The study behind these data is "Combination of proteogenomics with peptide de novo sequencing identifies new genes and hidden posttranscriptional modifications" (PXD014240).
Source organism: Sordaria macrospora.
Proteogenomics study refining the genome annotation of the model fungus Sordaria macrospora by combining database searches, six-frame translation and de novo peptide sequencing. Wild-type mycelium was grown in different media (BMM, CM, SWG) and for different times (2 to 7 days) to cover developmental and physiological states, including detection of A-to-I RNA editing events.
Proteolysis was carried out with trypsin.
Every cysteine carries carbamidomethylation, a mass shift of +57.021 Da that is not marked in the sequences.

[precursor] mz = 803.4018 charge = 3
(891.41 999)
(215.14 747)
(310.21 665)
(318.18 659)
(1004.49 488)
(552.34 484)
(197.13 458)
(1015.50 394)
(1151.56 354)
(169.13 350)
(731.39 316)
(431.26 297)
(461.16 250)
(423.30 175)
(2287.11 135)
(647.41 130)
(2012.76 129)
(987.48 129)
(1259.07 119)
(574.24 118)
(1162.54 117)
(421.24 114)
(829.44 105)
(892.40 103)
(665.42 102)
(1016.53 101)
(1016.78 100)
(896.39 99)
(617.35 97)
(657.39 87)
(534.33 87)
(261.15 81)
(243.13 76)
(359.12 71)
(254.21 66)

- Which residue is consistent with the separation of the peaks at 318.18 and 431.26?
  The spacing of 113.08 matches leucine or isoleucine (L/I), whose residue mass is 113.08.

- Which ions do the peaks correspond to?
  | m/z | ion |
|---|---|
| 261.15 | y_2 |
| 318.18 | y_3 |
| 431.26 | y_4 |
| 617.35 | y_5 |
| 731.39 | y_6 |
| 891.41 | y_7 |
| 1004.49 | y_8 |
| 1151.56 | y_9 |
| 243.13 | b_2 |
| 552.34 | b_5 |
| 665.42 | b_6 |
| 987.48 | y_8-NH3 |
| 421.24 | b_4-H2O |
| 534.33 | b_5-H2O |
| 647.41 | b_6-H2O |
| 215.14 | a_2 |
| 169.13 | internal PV-CO |
| 197.13 | internal PV |
| 310.21 | internal IPV |
| 423.30 | internal IPVL |
| 461.16 | internal CNW |
| 574.24 | internal ICNW |

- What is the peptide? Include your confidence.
  EIPVLIYAGDADFICNWLGNK 99%

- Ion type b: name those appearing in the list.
  b2, b5 and b6.

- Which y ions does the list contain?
  y2, y3, y4, y5, y6, y7, y8 and y9.

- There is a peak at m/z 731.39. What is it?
  The ion y_6 gives the peak at m/z 731.39; it corresponds to the last 6 residues (NWLGNK), charge 1+.

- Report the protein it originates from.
  Carboxypeptidase (SMACR_01911, A0A8S8ZX07), residues 459 to 479.